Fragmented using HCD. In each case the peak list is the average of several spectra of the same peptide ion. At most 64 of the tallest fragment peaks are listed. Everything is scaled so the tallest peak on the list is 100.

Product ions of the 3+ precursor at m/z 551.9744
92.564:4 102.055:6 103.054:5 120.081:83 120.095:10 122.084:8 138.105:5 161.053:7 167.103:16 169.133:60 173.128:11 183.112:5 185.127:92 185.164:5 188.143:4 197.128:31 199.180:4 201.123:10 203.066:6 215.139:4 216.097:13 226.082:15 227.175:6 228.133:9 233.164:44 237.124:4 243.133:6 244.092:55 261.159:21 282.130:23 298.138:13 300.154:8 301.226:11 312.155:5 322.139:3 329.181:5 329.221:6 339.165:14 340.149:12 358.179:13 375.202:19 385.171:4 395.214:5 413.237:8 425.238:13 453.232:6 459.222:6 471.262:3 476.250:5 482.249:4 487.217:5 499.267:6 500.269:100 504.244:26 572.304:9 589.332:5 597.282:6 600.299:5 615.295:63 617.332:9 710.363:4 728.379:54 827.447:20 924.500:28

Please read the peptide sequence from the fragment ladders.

With m/z 551.9744 and charge 3+, the precursor has a neutral mass of 1652.901 Da.

y ions, from the C-terminus, starting at water plus a proton (19.018):
y1 185.127: +166.109 = R(+10.01)
y2 300.154: +115.027 = D
y3 413.237: +113.083 = L/I
y4 500.269: +87.032 = S
y5 615.295: +115.026 = D
y6 728.379: +113.084 = L/I
y8 924.500: +196.121 = a gap that may be P + V (this step gives no order)
Between the last y ion and the whole peptide (MH+): 729.41 = a stretch that the mass alone does not identify

b ions in order from the N-terminus, measured from a proton (1.007):
b2 261.159: +260.152 = a gap that may be F + L/I (this step gives no order)
b3 375.202: +114.043 = N
b4 504.244: +129.042 = E
b5 617.332: +113.088 = L/I

From b 617.332, y 924.500 and the neutral mass: 113.08 = L/I

So far the sequence reads {260.152}NELL{196.121}LDSLDR[Label:13C(6)15N(4)], with masses in place of the unread parts. Mass does not tell L from I, so L stands for either.

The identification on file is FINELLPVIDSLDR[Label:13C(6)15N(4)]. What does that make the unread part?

FI weighs 260.152, for the gap of 260.152.
PV weighs 196.121, for the gap of 196.121.
Calculated mass 1652.901 Da; observed 1652.901 Da.

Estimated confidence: 99%
Peaks accounted for: 102.055 E immonium, 120.081 F immonium, 169.133 PV-28 internal, 173.128 SL-28 internal, 183.112 SL-18 internal, 185.127 y1, 197.128 PV internal, 199.180 LL-28 internal, 201.123 SL internal, 203.066 DS internal, 215.139 EL-28 internal, 216.097 NE-28 internal, 226.082 NE-18 internal, 227.175 LL internal, 228.133 IN internal, 233.164 a2, 243.133 EL internal, 244.092 NE internal, 261.159 b2, 300.154 y2, 358.179 b3-17, 375.202 b3, 413.237 y3, 425.238 PVID internal, 476.250 a4, 487.217 b4-17, 500.269 y4, 504.244 b4, 589.332 a5, 597.282 y5-18, 600.299 b5-17, 615.295 y5, 617.332 b5, 710.363 y6-18, 728.379 y6, 827.447 precursor^2+, 924.500 y8